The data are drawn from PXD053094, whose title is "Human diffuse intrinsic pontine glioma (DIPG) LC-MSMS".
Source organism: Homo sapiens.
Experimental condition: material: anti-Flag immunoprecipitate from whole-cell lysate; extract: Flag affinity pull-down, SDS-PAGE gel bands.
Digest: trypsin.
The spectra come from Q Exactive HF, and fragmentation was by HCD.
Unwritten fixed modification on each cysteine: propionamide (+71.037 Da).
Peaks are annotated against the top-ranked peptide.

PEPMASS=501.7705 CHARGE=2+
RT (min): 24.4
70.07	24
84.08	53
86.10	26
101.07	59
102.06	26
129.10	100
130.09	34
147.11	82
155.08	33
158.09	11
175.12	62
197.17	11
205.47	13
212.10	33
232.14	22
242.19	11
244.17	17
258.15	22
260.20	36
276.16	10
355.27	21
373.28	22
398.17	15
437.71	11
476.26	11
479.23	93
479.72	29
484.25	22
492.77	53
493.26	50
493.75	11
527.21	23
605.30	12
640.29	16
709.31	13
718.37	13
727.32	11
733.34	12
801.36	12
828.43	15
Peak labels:
y1	175.12
y4	476.26
y5	605.30
y6	718.37
b7	828.43
y1-17	158.09
a1	101.07
prec-18^2+	492.77
prec-17^2+	493.26
imm L/I	86.10
imm E	102.06
What it could be:
1. QRLETAER (prob. 98%)
Precursor mass error: +1.0 ppm
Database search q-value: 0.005
Protein: Mediator of RNA polymerase II transcription subunit 7 (MED7, O43513)
Location: 145-152
Order taken from the database: Q1-R2, T5-E7